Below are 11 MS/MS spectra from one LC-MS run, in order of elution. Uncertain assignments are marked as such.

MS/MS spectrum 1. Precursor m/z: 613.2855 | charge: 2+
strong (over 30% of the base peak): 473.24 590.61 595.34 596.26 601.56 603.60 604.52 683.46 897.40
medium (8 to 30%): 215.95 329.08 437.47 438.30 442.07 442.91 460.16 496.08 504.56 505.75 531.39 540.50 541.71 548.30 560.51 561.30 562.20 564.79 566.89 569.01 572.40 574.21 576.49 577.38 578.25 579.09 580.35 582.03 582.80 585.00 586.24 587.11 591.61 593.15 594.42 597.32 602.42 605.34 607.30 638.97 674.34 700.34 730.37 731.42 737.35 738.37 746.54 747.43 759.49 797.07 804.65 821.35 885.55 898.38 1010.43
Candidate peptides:
1. TNIC(+57.02)YNAVDR (confidence 99%)
What each peak is:
460.16,y4
574.21,y5
737.35,y6
897.40,y7
1010.43,y8
505.75,y8^2+
215.95,b2
329.08,b3
604.52,parent-18^2+
738.37,y6 13C
898.38,y7 13C

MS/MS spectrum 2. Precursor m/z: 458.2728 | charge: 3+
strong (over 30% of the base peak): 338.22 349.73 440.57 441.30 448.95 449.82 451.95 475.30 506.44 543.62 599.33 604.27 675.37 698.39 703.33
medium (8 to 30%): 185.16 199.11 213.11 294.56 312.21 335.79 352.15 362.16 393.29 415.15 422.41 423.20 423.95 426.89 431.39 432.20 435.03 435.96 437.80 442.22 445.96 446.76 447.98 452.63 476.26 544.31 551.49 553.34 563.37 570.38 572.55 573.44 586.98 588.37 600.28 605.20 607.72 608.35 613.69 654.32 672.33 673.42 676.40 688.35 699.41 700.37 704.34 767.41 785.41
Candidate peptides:
1. KVLEEVSILQSK (confidence 99%)
What each peak is:
362.16,y3
475.30,y4
588.37,y5
675.37,y6
338.22,y6^2+
573.44,y10^2+
599.33,b5
698.39,b6
349.73,b6^2+
785.41,b7
393.29,b7^2+
506.44,b9^2+
767.41,b7-18
570.38,b10^2+ or y5-18
476.26,y4 13C
600.28,b5 13C
676.40,y6 13C
699.41,b6 13C

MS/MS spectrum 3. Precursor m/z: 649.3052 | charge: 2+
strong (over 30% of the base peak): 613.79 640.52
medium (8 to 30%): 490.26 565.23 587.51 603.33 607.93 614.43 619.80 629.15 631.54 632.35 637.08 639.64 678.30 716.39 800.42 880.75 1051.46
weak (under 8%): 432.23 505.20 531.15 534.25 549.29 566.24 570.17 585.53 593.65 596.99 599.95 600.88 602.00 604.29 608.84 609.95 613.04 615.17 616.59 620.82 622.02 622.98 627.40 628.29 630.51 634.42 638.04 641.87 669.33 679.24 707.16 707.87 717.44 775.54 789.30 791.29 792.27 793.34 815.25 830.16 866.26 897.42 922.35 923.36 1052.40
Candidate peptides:
1. VFEEDFVQER (confidence 99%)
What each peak is:
432.23,y3
531.15,y4
678.30,y5
793.34,y6
922.35,y7
1051.46,y8
505.20,b4
866.26,b7
640.52,parent-18^2+
679.24,y5 13C
923.36,y7 13C
1052.40,y8 13C

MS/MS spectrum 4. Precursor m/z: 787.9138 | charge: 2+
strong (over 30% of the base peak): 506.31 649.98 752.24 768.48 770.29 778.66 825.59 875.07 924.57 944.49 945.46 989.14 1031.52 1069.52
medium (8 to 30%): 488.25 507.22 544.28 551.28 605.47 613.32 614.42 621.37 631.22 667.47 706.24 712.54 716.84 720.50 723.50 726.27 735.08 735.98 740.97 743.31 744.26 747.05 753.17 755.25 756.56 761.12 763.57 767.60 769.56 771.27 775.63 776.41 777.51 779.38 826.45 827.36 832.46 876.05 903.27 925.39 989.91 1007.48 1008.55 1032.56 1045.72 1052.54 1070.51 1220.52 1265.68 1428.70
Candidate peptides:
1. FEGPISPAGNVPVYK (confidence 99%)
What each peak is:
506.31,y4
605.47,y5
776.41,y7
944.49,y9
1031.52,y10
621.37,y12^2+
649.98,y13^2+
544.28,b5
631.22,b6
1069.52,b11
1265.68,b13
1428.70,b14
488.25,y4-18
613.32,b6-18
1052.54,b11-17
778.66,parent-18^2+
507.22,y4 13C
614.42,b6-18 13C
945.46,y9 13C
1032.56,y10 13C
1070.51,b11 13C

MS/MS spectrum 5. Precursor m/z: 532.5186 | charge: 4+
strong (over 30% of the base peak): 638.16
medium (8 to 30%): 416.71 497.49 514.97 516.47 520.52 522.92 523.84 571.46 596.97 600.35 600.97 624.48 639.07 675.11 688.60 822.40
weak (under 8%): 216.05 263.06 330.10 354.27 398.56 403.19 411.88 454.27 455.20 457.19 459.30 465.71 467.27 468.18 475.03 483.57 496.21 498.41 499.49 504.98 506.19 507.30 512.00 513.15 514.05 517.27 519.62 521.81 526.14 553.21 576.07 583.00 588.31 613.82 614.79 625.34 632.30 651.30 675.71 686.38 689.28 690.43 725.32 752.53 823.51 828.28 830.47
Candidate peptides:
1. SQISHAQPDDLIDFYHLK (confidence 99%)
What each peak is:
822.40,y6
688.60,y11^2+
571.46,y14^3+
638.16,y16^3+
216.05,b2
553.21,b5
624.48,b6
596.97,b11^2+
625.34,b6 13C
823.51,y6 13C

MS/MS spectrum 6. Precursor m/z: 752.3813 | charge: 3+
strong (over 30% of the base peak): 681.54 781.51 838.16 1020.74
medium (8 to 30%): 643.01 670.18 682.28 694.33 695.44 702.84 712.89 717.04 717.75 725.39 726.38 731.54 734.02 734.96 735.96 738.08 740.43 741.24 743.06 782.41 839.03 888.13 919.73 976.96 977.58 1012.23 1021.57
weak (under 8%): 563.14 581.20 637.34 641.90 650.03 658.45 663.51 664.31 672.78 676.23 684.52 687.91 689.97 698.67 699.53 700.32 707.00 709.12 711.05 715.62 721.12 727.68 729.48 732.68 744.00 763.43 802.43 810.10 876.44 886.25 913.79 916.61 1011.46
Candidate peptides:
1. SQSDYISIPIEGPYKPAAYR (confidence 90%)
What each peak is:
681.54,y12^2+
738.08,y13^2+
838.16,y15^2+
919.73,y16^2+
976.96,y17^2+
1020.74,y18^2+
581.20,b5
876.44,b8-18
694.33,b6 or b13^2+
781.51,y14^2+ or b7

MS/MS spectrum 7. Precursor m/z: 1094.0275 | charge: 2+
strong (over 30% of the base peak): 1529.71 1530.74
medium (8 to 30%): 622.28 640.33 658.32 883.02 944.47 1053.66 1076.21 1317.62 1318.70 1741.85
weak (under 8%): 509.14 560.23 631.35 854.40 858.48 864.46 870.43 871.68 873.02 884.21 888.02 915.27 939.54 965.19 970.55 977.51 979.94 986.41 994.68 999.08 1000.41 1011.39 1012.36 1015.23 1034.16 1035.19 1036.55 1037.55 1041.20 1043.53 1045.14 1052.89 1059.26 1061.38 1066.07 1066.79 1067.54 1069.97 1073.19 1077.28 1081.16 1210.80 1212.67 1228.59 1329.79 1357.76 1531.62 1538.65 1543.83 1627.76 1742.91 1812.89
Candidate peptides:
1. EVASGTIPDPGWIEDSGEVTK (confidence 90%)
What each peak is:
864.46,y8
977.51,y9
1317.62,y12
1529.71,y14
944.47,y18^2+
979.94,y19^2+
658.32,b7
870.43,b9
640.33,b7-18
939.54,a10
1812.89,a18
1318.70,y12 13C
1530.74,y14 13C

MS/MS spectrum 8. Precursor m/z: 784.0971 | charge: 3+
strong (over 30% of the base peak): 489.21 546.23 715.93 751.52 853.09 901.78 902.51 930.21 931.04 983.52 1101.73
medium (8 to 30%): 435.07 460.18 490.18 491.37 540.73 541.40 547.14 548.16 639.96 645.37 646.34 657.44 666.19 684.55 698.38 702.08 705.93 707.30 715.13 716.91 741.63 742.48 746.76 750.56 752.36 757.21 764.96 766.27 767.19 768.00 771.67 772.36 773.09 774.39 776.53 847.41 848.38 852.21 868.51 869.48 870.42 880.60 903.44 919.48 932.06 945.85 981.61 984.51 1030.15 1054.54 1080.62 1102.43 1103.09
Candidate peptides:
1. C(+57.02)VEPLVGLLVSEANPAQLSVVR (confidence 90%)
What each peak is:
460.18,y4
772.36,y7
869.48,y8
983.52,y9
1054.54,y10
698.38,b6
868.51,b8
1080.62,b10
684.55,b13^2+
741.63,b14^2+
981.61,b9 or y19^2+
870.42,y8 13C
984.51,y9 13C

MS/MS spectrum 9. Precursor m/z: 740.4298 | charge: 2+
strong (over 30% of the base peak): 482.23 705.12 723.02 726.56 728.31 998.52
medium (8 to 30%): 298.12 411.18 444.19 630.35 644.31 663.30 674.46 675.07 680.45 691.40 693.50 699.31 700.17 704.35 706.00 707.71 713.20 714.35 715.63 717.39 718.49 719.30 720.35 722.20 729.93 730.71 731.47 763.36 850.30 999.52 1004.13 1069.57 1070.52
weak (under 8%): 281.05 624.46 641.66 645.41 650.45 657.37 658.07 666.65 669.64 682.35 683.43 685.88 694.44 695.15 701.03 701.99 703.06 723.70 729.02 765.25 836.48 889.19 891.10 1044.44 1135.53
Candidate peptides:
1. (+42.01)-AALLAPAISGEVGLR (confidence 99%)
What each peak is:
444.19,y4
630.35,y6
717.39,y7
998.52,y10
1069.57,y11
298.12,b3
411.18,b4
482.23,b5
650.45,b7
763.36,b8
1135.53,b12
699.31,y7-18
731.47,parent-18^2+
999.52,y10 13C
1070.52,y11 13C

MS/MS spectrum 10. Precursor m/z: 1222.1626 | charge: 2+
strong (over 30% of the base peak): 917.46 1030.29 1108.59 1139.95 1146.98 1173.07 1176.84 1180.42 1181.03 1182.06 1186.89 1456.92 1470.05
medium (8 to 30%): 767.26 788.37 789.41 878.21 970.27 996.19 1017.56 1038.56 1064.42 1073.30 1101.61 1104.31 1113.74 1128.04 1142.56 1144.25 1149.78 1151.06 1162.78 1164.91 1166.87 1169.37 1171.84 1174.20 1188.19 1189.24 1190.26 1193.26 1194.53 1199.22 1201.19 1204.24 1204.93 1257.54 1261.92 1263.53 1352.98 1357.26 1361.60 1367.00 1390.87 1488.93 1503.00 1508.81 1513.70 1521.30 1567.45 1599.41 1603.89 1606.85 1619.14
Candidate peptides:
1. DVLALASLEVDLSSIEPGSTVTVK (confidence 60%)
2. anything else (confidence 40%)
What each peak is:
788.37,y8
917.46,y9
1030.29,y10
1513.70,y15-18
1108.59,b11-18
789.41,y8 13C

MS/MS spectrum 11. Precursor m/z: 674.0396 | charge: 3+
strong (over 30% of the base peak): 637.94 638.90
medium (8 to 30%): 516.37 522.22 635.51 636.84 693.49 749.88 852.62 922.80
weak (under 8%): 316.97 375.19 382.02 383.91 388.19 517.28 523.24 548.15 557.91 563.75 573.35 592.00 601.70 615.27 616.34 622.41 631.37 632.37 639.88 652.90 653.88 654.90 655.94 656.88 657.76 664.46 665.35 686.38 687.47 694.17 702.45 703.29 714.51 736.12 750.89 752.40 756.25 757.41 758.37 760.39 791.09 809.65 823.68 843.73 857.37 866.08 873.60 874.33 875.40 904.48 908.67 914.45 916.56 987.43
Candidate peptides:
1. GMGAPLATVAAFNALLFTVR (confidence 90%)
What each peak is:
375.19,y3
522.22,y4
635.51,y5
852.62,y16^2+
316.97,b4
636.84,b14^2+
693.49,b15^2+
749.88,b16^2+
523.24,y4 13C

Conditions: Digestion protease: trypsin. Precursor fragmentation: CID. Expect fragment mass errors of up to 0.5 m/z.